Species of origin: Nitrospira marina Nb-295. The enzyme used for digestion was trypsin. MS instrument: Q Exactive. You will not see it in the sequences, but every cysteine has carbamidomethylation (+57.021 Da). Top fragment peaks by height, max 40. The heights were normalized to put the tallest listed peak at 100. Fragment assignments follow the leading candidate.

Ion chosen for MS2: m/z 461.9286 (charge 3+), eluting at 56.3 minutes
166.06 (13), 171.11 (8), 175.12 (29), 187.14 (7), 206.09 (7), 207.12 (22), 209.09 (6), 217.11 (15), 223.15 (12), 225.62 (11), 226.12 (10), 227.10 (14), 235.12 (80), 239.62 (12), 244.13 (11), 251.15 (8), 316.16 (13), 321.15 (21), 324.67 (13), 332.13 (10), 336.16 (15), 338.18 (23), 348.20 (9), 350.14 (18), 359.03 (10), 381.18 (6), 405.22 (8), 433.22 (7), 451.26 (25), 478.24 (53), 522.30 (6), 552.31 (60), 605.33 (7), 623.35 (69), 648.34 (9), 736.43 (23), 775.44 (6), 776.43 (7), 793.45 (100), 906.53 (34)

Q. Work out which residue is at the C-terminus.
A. Arginine (R).

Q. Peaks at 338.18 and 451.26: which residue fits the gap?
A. The residue mass of leucine or isoleucine (L/I) is 113.08, which matches the gap of 113.08.

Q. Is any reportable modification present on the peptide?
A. None to report.

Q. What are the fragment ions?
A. internal-LG 171.11, y1 175.12, internal-PH-CO 207.12, internal-HL-CO 223.15, b2-H2O 226.12, b2-NH3 227.10, internal-PH 235.12, b4²⁺ 239.62, b2 244.13, internal-HL 251.15, b6-NH3²⁺ 316.16, y2-NH3 321.15, b6²⁺ 324.67, y2 338.18, internal-PHL 348.20, internal-DPH 350.14, internal-PHLG 405.22, y3 451.26, b4 478.24, y9²⁺ 522.30, y4 552.31, b11²⁺ 605.33, y5 623.35, b6 648.34, y6 736.43, y7-H2O 775.44, y7-NH3 776.43, y7 793.45, y8 906.53

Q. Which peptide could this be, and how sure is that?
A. KDPHLGLATIYR
How sure: near certain, 99%

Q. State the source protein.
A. Ferric uptake regulation protein (fur, A0A0K2G8T7, Nitrospira moscoviensis), residues 51 to 62; the same sequence is also encoded elsewhere (other genes: 1).

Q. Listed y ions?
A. y1, y2, y3, y4, y5, y6, y7, y8 and y9.

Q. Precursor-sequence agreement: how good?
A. Calc. m/z 461.9296, error -2.2 ppm.

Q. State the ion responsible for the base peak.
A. The peak at m/z 793.45 comes from y7, that is, the last 7 residues (GLATIYR), charge 1+.